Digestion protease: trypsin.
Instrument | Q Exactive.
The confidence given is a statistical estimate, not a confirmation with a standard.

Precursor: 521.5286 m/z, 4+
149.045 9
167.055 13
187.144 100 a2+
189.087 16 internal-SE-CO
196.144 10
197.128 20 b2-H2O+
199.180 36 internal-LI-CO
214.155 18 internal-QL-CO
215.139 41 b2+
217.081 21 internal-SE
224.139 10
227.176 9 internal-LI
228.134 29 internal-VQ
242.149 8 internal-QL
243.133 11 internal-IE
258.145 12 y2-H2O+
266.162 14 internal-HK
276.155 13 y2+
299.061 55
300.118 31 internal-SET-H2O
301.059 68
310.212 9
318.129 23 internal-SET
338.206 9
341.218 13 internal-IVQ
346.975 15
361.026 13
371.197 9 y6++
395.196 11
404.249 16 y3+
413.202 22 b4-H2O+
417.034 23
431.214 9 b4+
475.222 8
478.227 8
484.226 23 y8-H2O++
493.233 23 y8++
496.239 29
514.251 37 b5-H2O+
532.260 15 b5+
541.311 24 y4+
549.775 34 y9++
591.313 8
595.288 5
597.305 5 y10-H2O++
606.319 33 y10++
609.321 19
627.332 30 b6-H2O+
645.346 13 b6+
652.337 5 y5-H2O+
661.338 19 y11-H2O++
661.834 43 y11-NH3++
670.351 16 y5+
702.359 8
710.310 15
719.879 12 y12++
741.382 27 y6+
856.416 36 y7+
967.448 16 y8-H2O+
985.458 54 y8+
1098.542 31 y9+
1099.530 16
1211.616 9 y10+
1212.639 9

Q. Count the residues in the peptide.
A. 18 residues long.

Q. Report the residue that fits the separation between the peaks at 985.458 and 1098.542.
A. The step is 113.084; leucine or isoleucine (L/I) has residue mass 113.084 and matches it.

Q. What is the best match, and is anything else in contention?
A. TLSETIVQLIEDAEHKEK (99%)

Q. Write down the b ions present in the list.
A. b2, b4, b5 and b6.

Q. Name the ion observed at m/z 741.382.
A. m/z 741.382 = y6+; the last 6 residues (AEHKEK), charge 1+.

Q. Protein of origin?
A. Macrodomain Ter protein (matP, Q8ZQ68, Salmonella typhimurium), residues 114 to 131 (other genes whose proteins hold it: 2).

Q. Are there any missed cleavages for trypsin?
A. missed=1; after K16.